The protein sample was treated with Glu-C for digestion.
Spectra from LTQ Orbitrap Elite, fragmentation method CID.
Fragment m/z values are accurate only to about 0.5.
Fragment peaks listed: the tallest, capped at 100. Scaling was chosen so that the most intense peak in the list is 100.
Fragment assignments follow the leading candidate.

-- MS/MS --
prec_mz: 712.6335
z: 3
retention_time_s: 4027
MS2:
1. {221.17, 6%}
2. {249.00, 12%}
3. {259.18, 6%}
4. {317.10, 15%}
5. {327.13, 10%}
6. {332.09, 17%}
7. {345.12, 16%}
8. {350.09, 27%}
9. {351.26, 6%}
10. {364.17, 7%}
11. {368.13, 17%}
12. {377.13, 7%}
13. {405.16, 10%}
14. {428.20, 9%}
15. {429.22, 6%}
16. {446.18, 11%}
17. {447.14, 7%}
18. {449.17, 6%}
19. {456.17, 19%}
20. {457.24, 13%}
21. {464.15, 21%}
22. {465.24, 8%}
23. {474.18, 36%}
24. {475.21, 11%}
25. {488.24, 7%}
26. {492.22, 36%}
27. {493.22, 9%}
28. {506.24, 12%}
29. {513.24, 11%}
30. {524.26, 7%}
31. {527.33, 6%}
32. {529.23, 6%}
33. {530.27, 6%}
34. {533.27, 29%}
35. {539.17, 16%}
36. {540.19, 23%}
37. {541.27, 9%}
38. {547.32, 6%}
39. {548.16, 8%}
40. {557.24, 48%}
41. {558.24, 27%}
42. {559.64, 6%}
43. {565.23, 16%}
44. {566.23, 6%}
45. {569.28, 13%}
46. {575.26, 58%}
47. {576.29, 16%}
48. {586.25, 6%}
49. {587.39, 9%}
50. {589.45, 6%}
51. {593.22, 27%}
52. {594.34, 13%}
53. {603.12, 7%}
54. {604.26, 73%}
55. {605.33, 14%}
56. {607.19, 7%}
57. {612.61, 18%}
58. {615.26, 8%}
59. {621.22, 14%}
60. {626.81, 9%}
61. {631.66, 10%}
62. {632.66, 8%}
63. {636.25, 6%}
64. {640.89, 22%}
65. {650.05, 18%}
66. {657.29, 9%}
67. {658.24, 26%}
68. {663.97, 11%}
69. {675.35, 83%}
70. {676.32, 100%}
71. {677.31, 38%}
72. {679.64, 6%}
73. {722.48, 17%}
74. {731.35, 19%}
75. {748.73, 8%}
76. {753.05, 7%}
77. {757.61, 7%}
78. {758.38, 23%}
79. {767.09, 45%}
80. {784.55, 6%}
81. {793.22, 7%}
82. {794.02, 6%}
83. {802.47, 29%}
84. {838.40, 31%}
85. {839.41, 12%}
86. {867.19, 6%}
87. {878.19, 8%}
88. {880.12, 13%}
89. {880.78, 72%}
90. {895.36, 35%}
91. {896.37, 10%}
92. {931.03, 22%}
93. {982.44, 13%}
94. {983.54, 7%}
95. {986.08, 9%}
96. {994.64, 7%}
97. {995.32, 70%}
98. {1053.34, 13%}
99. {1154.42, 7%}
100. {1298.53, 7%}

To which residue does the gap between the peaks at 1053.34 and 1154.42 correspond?
Here the gap is 101.08, a match for threonine (T) with its residue mass of 101.05.

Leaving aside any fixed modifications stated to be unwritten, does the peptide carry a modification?
Yes; carbamidomethylation on C2.

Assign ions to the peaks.
m/z 377.13: y3 +TQE
m/z 533.27: y4 +R
m/z 604.26: y5 +A
m/z 675.35: y6 +A
m/z 838.40: y7 +Y
m/z 982.44: y9 +SG
m/z 492.22: y9++
m/z 1053.34: b8
m/z 527.33: b8++
m/z 1154.42: b9 +T
m/z 1298.53: b11 +SG
m/z 650.05: b11++
m/z 731.35: b12++ +Y
m/z 767.09: b13++ +A
m/z 802.47: b14++ +A
m/z 880.78: b15++ +R
m/z 931.03: b16++ +T
m/z 995.32: b17++ +Q
m/z 259.18: y2-NH3
m/z 586.25: y5-H2O
m/z 657.29: y6-H2O
m/z 640.89: b11-H2O++
m/z 722.48: b12-H2O++
m/z 986.08: b17-H2O++
m/z 513.24: a4
m/z 621.22: b10++ or b16+++
m/z 895.36: y8 or y16++
m/z 605.33: y5 iso1
m/z 839.41: y7 iso1
m/z 983.54: y9 iso1

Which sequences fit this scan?
WC(cam)GHSDFYTSGYAARTQE (confident)

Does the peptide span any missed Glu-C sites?
Zero missed sites.

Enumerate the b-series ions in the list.
b8, b9, b11, b12, b13, b14, b15, b16 and b17.

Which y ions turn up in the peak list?
y3, y4, y5, y6, y7 and y9.

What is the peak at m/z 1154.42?
The signal at m/z 1154.42 is annotated b9: the first 9 residues (WCGHSDFYT), charge 1+.